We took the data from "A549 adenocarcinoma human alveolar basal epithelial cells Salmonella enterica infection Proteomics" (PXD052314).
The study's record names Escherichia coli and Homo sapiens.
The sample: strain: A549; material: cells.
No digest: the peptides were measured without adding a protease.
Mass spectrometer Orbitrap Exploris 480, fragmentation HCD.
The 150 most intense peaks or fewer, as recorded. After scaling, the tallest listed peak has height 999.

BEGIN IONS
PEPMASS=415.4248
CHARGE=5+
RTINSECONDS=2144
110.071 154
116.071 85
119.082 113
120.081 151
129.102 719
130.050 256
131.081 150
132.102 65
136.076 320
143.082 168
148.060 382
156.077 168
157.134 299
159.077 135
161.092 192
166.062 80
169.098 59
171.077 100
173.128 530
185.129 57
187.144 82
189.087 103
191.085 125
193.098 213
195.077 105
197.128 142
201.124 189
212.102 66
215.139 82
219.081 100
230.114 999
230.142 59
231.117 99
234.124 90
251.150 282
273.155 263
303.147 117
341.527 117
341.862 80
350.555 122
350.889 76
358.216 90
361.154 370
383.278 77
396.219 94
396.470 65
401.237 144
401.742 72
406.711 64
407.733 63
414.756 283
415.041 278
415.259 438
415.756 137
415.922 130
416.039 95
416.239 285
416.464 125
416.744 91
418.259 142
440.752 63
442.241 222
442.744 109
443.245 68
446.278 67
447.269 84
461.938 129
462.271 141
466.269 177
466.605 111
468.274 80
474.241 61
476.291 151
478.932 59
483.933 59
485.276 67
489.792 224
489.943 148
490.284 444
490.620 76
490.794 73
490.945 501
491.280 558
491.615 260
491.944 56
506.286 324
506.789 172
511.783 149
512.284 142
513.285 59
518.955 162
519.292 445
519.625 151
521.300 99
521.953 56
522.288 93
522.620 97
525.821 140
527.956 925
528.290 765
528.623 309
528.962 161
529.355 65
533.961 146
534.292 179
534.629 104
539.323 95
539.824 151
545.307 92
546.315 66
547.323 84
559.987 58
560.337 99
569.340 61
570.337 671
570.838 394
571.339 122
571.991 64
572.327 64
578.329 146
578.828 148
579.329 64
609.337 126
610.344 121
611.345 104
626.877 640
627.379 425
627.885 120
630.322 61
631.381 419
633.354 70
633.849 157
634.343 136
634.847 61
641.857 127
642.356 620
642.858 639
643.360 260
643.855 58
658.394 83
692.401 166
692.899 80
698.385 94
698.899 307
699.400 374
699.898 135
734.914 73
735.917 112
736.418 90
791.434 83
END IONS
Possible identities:
1. TQMLESMIKKPRPTRAEG (prob. 99%)
Mods: none
Molecular formula: C87H153N27O27S2
Theoretical neutral mass: 2072.0871 Da
Explained intensity: 28%
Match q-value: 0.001
Observed mass: 2072.088 Da
Order taken from the database: T1-Q2, P11-R12, P13-G18
Fragment assignments:
- 230.114: b2
- 570.337: y10^2
- 626.877: y11^2
- 491.280: y13^3 isotope
- 490.945: y13^3
- 627.379: y11^2 isotope
- 570.838: y10^2 isotope
- 361.154: b3
- 506.286: y9^2
- 491.615: y13^3 2nd isotope
- 442.241: y8^2
- 534.292: y14^3 isotope
- 506.789: y9^2 isotope
- 692.401: y12^2
- 533.961: y14^3
- 418.259: y11^3
- 462.271: y12^3 isotope
- 461.938: y12^3
- 571.339: y10^2 2nd isotope
- 627.885: y11^2 2nd isotope
- 735.917: y13^2
- 442.744: y8^2 isotope
- 534.629: y14^3 2nd isotope
- 231.117: b2 isotope
- 736.418: y13^2 isotope
- 791.434: y14-H2O^2
- 692.899: y12^2 isotope
- 443.245: y8^2 2nd isotope
- 212.102: b2-H2O
- 474.241: b4
- 630.322: y6